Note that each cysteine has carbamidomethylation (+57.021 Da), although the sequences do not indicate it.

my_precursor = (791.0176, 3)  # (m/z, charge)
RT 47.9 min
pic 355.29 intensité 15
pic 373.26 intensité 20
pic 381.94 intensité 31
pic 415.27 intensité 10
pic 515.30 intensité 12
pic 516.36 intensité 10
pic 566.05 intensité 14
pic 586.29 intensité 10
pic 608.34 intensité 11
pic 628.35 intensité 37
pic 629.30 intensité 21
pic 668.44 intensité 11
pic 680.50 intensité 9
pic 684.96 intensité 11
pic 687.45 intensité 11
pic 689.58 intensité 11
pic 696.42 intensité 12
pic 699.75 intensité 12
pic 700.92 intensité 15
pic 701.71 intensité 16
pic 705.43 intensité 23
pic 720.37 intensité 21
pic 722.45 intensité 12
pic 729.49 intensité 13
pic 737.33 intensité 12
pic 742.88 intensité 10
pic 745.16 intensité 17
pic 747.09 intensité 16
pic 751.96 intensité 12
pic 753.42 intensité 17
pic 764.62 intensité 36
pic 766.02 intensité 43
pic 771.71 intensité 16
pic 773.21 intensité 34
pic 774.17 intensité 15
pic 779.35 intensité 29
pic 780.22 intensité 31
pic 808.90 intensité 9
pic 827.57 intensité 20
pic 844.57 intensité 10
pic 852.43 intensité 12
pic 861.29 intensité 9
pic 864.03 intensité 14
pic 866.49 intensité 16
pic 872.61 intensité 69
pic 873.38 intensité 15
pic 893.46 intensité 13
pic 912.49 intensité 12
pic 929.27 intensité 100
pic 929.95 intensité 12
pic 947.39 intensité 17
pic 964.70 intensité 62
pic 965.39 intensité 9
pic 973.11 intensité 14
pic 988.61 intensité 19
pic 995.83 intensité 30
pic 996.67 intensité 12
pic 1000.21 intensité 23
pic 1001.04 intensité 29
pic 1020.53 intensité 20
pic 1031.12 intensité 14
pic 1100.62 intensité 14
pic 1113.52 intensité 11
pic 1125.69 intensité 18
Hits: {"AAAPAPEEEMDECE[+14.0157]QALAAEPK": "tentative, 60%", "AAAPAPEEEMD[+14.0157]ECEQALAAEPK": "speculative, 15%", "AAAPAPEEEMDE[+14.0157]CEQALAAEPK": "speculative, 10%"}
The site of the modification is ambiguous.
Observed mass: 2370.031 Da
Labelled peaks (first sequence): {"373.26": "y3+", "515.30": "y5+", "566.05": "y10++", "608.34": "b7+", "628.35": "y6+", "737.33": "b8+", "753.42": "y13++", "773.21": "b14++", "827.57": "y8+", "866.49": "b9+", "872.61": "b16++", "929.27": "b17++", "964.70": "b18++", "995.83": "y17++", "1000.21": "b19++", "1031.12": "y18++"}

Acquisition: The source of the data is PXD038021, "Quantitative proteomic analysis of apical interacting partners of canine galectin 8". This one is from Canis lupus familiaris. Experimental condition: treatment: GST-galectin 8 pull-down; extract: apical biotinylation and two-step affinity purification. Protein cleavage by trypsin. Instrument and fragmentation method: LTQ Orbitrap Elite, CID. The fragment scans are low resolution (about ±0.5 m/z).